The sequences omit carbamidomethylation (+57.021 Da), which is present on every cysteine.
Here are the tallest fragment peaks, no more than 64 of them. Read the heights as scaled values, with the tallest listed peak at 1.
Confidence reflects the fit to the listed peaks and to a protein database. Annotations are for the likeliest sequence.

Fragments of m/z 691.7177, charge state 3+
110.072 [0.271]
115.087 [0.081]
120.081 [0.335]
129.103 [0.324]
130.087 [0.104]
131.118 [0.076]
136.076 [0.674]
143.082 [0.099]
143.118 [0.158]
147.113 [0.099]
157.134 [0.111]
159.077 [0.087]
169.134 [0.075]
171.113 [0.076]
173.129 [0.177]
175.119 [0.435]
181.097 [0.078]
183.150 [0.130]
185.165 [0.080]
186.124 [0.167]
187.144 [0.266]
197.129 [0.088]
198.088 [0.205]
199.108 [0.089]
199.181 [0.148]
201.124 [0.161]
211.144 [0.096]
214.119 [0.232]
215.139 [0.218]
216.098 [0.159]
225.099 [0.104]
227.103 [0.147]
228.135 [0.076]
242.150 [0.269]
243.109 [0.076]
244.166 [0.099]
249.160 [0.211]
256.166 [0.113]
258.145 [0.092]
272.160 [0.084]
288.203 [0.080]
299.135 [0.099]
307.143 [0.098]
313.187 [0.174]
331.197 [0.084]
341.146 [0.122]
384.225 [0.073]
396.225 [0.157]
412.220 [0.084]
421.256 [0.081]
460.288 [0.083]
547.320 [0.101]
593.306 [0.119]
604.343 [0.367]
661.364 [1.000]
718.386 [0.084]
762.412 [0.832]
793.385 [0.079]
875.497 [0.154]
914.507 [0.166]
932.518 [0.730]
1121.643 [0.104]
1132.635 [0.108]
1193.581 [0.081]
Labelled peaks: 661.364 (y7), 762.412 (y8), 932.518 (y10), 175.119 (y1), 604.343 (y6), 198.088 (internal-TGG-H2O), 313.187 (internal-ALQ), 186.124 (y3-H2O^2+), 914.507 (y10-H2O), 216.098 (internal-TGG), 875.497 (y9), 256.166 (b3), 1132.635 (y12), 547.320 (y5), 143.082 (b2), 258.145 (internal-SLG), 272.160 (internal-GLT), 460.288 (y4), 115.087 (a2), 288.203 (y2), 384.225 (b4)
Top hit: AALQNTTLQSLGLTGGSATIR 0.99
Calculated mass: 2072.1226 Da | Protein's organism: Mus musculus | Precursor neutral mass: 2072.131 Da | Residues the ladder does not order: N5-Q9, S10-L11, A18-T19

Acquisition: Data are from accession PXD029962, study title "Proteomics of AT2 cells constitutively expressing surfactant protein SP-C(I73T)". The sample originates from Mus musculus. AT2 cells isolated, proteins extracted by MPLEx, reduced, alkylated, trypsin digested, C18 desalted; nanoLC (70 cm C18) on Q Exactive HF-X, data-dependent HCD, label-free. Recorded for this sample: strain: C57BL/6J; material: isolated lung alveolar type 2 cells; genotype: wild type (WT/CreERT). Peptides were generated by digestion with trypsin. The technique used to fragment the peptides was HCD.